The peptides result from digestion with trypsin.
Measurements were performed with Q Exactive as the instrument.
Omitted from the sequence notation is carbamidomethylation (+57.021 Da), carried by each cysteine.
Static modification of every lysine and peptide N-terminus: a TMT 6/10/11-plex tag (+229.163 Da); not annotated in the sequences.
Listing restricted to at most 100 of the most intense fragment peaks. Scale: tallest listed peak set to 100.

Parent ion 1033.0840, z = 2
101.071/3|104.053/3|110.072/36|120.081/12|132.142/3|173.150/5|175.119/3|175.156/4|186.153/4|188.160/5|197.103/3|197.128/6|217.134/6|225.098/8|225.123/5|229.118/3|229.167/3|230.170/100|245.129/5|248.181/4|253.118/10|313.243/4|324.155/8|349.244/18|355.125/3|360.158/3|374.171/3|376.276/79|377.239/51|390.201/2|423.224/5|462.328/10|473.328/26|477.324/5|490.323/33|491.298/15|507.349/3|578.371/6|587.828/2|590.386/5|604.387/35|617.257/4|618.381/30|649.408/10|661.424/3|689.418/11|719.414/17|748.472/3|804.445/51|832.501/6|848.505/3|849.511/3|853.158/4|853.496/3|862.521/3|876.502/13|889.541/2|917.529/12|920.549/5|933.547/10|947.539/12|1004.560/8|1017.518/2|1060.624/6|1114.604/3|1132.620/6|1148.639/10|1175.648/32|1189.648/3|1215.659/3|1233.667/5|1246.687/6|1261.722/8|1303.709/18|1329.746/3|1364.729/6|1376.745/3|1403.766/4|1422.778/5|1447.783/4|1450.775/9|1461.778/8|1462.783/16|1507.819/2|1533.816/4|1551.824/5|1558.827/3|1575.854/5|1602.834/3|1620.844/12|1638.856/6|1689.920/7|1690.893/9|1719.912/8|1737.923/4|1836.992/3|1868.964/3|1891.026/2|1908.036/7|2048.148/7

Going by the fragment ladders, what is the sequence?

Precursor m/z 1033.0840, charge 2+, neutral mass 2064.153 Da.

From the C-terminus, the y series, with water plus one proton (19.018) as its origin:
y1 376.276: +357.258 = K(+229.16)
y2 491.298: +115.022 = D
y3 604.387: +113.089 = L/I
y4 719.414: +115.027 = D
y5 832.501: +113.087 = L/I
y6 933.547: +101.046 = T
y8 1148.639: +215.092 = tentatively N + T, or Q + S, order unknown
y9 1261.722: +113.083 = L/I
y10 1376.745: +115.023 = D
y11 1447.783: +71.038 = A
y12 1575.854: +128.071 = Q
Remainder from the last y ion to MH+: 489.31 = tentatively F + L/I, after taking off the terminal +229.16, order unknown

b ladder, starting at 1.007 for a proton, read from the N-terminus:
b1 377.239: +376.232 = F with the terminal +229.16
b2 490.323: +113.084 = L/I
b3 618.381: +128.058 = Q
b4 689.418: +71.037 = A
b5 804.445: +115.027 = D
b6 917.529: +113.084 = L/I
b7 1004.560: +87.031 = S
b8 1132.620: +128.060 = Q
b9 1233.667: +101.047 = T
b11 1461.778: +228.111 = tentatively D + L/I, or E + V, or M + P, order unknown
What is left from the last b ion to MH+ less water: 585.37 = an open gap

matched_peptide = FIQADLSQTIDIDK; calculated_mass = 2064.151 Da. Note that the steps do not separate L from I.

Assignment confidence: firm, 99%
Assigned peaks: immonium Q (101.071); immonium F (120.081); int(DL) (229.118); tag ion (230.170); a1 (349.244); y1 (376.276); b1 (377.239); a2 (462.328); b2 (490.323); y2 (491.298); a3 (590.386); y3 (604.387); b3 (618.381); a4 (661.424); b4 (689.418); y4 (719.414); b5 (804.445); y5 (832.501); b6 (917.529); y6 (933.547); b7 (1004.560); b8-H2O (1114.604); b8 (1132.620); y8 (1148.639); b9-H2O (1215.659); b9 (1233.667); y9 (1261.722); y10 (1376.745); y11 (1447.783); b11 (1461.778); y12-NH3 (1558.827); y12 (1575.854)